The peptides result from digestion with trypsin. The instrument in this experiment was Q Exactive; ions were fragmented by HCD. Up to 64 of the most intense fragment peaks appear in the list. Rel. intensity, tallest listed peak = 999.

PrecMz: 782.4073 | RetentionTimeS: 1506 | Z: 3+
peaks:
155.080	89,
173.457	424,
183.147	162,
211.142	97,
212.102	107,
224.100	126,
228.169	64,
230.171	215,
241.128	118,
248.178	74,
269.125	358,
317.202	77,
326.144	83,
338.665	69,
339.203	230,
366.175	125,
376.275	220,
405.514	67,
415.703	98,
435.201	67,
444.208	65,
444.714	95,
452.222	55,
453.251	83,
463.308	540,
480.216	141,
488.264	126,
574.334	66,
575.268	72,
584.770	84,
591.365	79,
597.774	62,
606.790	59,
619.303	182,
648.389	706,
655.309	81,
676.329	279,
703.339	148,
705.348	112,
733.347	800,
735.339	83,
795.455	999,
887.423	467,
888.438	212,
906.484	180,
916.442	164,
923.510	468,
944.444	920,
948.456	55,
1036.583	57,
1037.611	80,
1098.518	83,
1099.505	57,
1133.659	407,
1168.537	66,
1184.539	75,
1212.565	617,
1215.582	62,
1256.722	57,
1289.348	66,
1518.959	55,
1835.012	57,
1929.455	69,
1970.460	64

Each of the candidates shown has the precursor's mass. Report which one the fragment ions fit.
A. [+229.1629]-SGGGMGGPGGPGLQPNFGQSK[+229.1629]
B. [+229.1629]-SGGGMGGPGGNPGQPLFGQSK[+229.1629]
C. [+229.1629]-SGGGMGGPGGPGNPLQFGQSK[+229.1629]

C fits best.

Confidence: confident
Explained peaks:
- 376.28: y1 +K[+229.1629]
- 463.31: y2 +S
- 591.37: y3 +Q
- 648.39: y4 +G
- 795.46: y5 +F
- 923.51: y6 +Q
- 1036.58: y7 +L
- 1133.66: y8 +P
- 317.20: b1 +[+229.1629]-S
- 488.26: b4 +GGG
- 619.30: b5 +M
- 676.33: b6 +G
- 733.35: b7 +G
- 887.42: b9 +PG
- 944.44: b10 +G
- 1098.52: b12 +PG
- 1212.57: b13 +N
- 574.33: y3-NH3
- 906.48: y6-NH3
- 453.25: y6-H2O²⁺
- 155.08: GP internal
- 183.15: PL-CO internal
- 211.14: PL internal
- 212.10: NP internal
- 269.13: PGN internal
- 326.14: GPGN internal
- 339.20: PLQ internal
- 366.18: PGNP internal
- 480.22: PGGPGN internal
- 230.17: intact tag